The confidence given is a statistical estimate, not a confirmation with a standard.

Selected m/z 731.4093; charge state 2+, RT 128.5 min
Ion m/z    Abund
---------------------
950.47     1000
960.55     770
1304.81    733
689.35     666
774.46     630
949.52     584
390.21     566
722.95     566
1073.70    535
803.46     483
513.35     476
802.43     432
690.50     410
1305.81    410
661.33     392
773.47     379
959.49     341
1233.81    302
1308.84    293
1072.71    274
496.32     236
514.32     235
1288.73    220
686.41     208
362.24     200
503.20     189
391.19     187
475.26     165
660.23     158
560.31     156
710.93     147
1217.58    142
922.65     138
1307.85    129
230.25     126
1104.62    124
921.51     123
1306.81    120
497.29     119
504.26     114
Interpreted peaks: 513.35 [y5]; 773.47 [y7 +LF]; 959.49 [y9 +GE]; 1072.71 [y10 +L]; 390.21 [b1 +(tmt)-C(cam)]; 503.20 [b2 +L]; 560.31 [b3 +G]; 689.35 [b4 +E]; 802.43 [b5 +L]; 949.52 [b6 +F]; 496.32 [y5-NH3]; 362.24 [a1]; 475.26 [a2]; 661.33 [a4]; 921.51 [a6]; 391.19 [b1 13C]
Interpretation: (tmt)-C(cam)LGELFPGLAR (0.99)
Explained intensity: 40%
Backbone bonds with an ion: 6 of 10
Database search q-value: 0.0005
Protein match: F-box domain-containing protein (PAPYR_180, A0ABQ8UV29)
Precursor neutral mass: 1460.804 Da

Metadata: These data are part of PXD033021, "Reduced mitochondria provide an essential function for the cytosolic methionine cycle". The sample is from Paratrimastix pyriformis. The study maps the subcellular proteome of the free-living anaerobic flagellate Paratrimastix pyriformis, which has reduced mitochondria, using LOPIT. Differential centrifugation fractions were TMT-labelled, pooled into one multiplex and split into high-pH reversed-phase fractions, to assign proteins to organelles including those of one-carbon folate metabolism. Experimental condition: material: cells; tmt channels: differential centrifugation subcellular fractions (LOPIT). The digestion used trypsin. Setup: Orbitrap Fusion, CID. Low-resolution MS/MS; allow 0.5 m/z on fragment masses.